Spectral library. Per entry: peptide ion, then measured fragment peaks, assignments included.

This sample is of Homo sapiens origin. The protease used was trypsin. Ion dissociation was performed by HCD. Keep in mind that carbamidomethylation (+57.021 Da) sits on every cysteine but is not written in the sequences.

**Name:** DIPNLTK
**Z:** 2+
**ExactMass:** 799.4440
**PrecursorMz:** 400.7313
110.072   2
115.087   2
120.081   17
129.103   19 y1-H2O
130.086   6 y1-NH3
133.061   1
136.076   10
141.102   5
147.113   10 y1
156.102   3
157.134   1
158.092   2
171.113   1
175.119   8
183.113   5
184.109   1 internal PN-CO
185.129   2
186.124   1
199.071   1
199.181   3
200.140   1 internal NL-CO
201.124   100 a2
202.108   3
212.103   15 internal PN
213.160   1
213.993   1
215.140   3 internal LT
217.082   2
222.123   1
228.135   1 internal NL
229.118   8 b2
244.164   1
246.180   1
248.161   3 y2
251.149   1
267.144   1
283.141   1
286.152   1
286.675   11 y5++
288.204   1
317.188   2
325.188   13 internal IPN
361.244   7 y3
377.177   2
381.213   2
408.229   2
426.235   6 internal PNLT
440.260   2
444.252   2
470.272   2
475.285   5 y4
508.252   3
552.211   2
554.328   6 y5-H2O
572.341   74 y5
686.344   3
752.346   6
ID confidence: firm, 99%

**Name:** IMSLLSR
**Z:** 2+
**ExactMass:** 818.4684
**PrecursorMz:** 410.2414
110.072   1
120.081   3
124.112   3
136.076   17
158.093   2 y1-NH3
169.134   41
172.116   2
173.129   3 internal SL-CO
175.119   7 y1
197.129   1
201.124   4 internal SL
217.137   41 a2
219.080   1 internal MS
221.128   2
245.131   9 b2
262.152   3 y2
295.012   8
299.139   9
305.992   5
314.154   3 b3-H2O
314.207   1 internal SLL
327.135   2
332.165   3 b3
337.023   2
358.208   4 y3-NH3
375.235   8 y3
379.209   5
475.268   1
488.319   8 y4
492.293   14
557.341   3 y5-H2O
558.332   2 b5
575.352   100 y5
585.339   1
655.356   5
688.382   7 y6-H2O
706.392   35 y6
727.375   2
ID confidence: firm, 99%

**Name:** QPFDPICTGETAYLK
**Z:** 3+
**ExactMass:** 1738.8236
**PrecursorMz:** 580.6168
101.071   3 a1
102.055   4 immonium E
110.071   3
120.081   13 immonium F
129.102   9 y1-H2O
130.086   5 y1-NH3
133.043   15 immonium C(cam)
136.076   14 immonium Y
147.113   12 y1
159.091   5
169.170   4
173.129   4
181.097   3
183.149   10
187.108   3
197.164   6
201.124   6
203.102   3
204.135   3
209.092   6 b2-NH3
213.087   3
225.160   4
231.098   3
244.166   6
249.160   3
260.196   5 y2
263.103   4
327.169   3
360.154   3 internal PFD
404.229   9
423.261   4 y3
467.238   3
470.203   9 b4-H2O
471.188   11 b4-NH3
476.593   4
480.757   3
488.215   4 b4
494.298   4 y4
525.895   16
543.906   22
561.917   100
562.279   3
567.259   6 b5-H2O
568.249   3
572.818   3
585.267   12 b5
595.343   6 y5
646.373   3
652.350   3
680.341   5 b6-H2O
681.333   3
698.352   7 b6
714.383   5
714.886   6
719.338   3
724.384   3 y6
757.899   6
770.376   3
781.409   12 y7
874.481   5
882.457   11 y8
916.444   6
933.471   5
1042.494   6 y9
ID confidence: firm, 99%